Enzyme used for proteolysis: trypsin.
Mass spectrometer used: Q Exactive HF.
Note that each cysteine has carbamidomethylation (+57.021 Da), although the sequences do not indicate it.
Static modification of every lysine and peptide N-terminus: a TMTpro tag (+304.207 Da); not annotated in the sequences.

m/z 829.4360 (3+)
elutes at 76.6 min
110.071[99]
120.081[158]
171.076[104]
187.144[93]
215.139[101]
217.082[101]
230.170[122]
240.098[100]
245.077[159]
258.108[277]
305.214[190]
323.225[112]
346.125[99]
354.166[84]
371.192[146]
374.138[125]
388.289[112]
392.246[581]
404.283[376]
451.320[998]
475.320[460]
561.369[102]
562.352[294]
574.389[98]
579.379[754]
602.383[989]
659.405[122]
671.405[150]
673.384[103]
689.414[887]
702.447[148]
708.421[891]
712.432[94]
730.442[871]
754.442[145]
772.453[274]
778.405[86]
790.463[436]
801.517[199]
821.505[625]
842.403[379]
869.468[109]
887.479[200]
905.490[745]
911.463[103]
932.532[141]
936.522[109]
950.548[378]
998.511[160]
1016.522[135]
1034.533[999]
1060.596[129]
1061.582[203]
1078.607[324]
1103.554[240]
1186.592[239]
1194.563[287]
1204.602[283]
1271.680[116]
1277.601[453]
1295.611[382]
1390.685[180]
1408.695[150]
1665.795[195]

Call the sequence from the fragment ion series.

The precursor appears at m/z 829.4360 with charge 3+; its neutral mass is 2485.286 Da.

y fragments, read from the C-terminus, starting with one water and one proton (19.018):
y1 451.320: +432.302 = K(+304.21)
y2 579.379: +128.059 = Q
y3 708.421: +129.042 = E
y4 821.505: +113.084 = L/I
y5 950.548: +129.043 = E
y6 1078.607: +128.059 = Q
Delta (MH+ - last y): 1407.69 = an unassigned stretch

Series: b; read from: N-terminus; start: a proton (1.007):
b1 392.246: +391.239 = S with the terminal +304.21
b3 602.383: +210.137 = tentatively L/I + P, order unknown
b4 689.414: +87.031 = S
b5 790.463: +101.049 = T
b6 905.490: +115.027 = D
b7 1034.533: +129.043 = E
b8 1194.563: +160.030 = C(+57.02)
b9 1295.611: +101.048 = T
b10 1408.695: +113.084 = L/I
b12 1665.795: +257.100 = tentatively A + W, or C(+57.02) + P, or E + Q, order unknown

So far the sequence reads S[210.137]STDECTLQELEQK, with masses in place of the unread parts. Any L could be I.

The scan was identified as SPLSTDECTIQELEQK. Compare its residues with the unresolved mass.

210.137 Da is PL, whose residues add up to 210.137.
The peptide's calculated mass is 2485.287 Da.

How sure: very strong, 99%
Ions assigned: {"y1": 451.32, "y2": 579.38, "y3": 708.42, "y4": 821.51, "y5": 950.55, "y6": 1078.61, "b1": 392.25, "b3": 602.38, "b4": 689.41, "b5": 790.46, "b6": 905.49, "b7": 1034.53, "b8": 1194.56, "b9": 1295.61, "b10": 1408.70, "b12": 1665.80, "y2-H2O": 561.37, "y2-NH3": 562.35, "y5-H2O": 932.53, "y6-H2O": 1060.60, "y6-NH3": 1061.58, "b4-H2O": 671.41, "b5-H2O": 772.45, "b6-H2O": 887.48, "b7-H2O": 1016.52, "b9-H2O": 1277.60, "b10-H2O": 1390.69, "a3": 574.39, "internal TI-CO": 187.14, "internal TI": 215.14, "internal TD": 217.08, "internal QE-H2O": 240.10, "internal DE": 245.08, "internal QE": 258.11, "internal TDE": 346.13, "internal IQE": 371.19, "whole tag": 305.21}